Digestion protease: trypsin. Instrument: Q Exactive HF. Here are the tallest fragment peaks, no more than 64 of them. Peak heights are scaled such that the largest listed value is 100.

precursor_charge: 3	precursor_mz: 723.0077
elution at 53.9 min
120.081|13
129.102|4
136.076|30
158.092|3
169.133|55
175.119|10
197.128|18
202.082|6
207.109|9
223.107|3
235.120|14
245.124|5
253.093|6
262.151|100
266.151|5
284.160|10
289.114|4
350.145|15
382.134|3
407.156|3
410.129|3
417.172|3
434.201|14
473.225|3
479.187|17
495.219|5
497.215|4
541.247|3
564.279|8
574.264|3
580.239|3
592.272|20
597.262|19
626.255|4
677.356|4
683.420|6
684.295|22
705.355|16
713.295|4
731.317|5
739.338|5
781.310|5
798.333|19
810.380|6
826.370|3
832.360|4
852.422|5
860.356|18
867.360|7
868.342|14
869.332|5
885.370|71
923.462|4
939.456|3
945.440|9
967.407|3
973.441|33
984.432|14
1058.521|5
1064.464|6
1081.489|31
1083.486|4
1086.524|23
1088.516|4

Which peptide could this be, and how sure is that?
YAFPHDELLPVSNSYGDSR [almost certain, 99%]

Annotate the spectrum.
120.081 is imm F, 136.076 is imm Y, 158.092 is y1-NH3, 169.133 is int. PV-CO, 175.119 is y1, 197.128 is int. PV, 202.082 is int. SN, 235.120 is int. PH, 245.124 is y2-NH3, 253.093 is int. HD, 262.151 is y2, 266.151 is int. PVS-H2O, 284.160 is int. PVS, 289.114 is int. SNS, 350.145 is int. PHD, 382.134 is int. HDE, 417.172 is y4-NH3, 434.201 is y4, 479.187 is int. PHDE, 495.219 is int. HDEL, 497.215 is int. FPHD, 541.247 is y10++, 580.239 is y5-NH3, 592.272 is int. PHDEL, 597.262 is y5, 684.295 is y6, 705.355 is int. PHDELL, 731.317 is b6, 781.310 is y7-NH3, 798.333 is y7, 832.360 is a7, 860.356 is b7, 867.360 is y8-H2O, 868.342 is y8-NH3, 885.370 is y8, 945.440 is a8, 967.407 is y9-NH3, 973.441 is b8, 984.432 is y9, 1064.464 is y10-NH3, 1081.489 is y10, 1086.524 is b9

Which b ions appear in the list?
b6, b7, b8 and b9.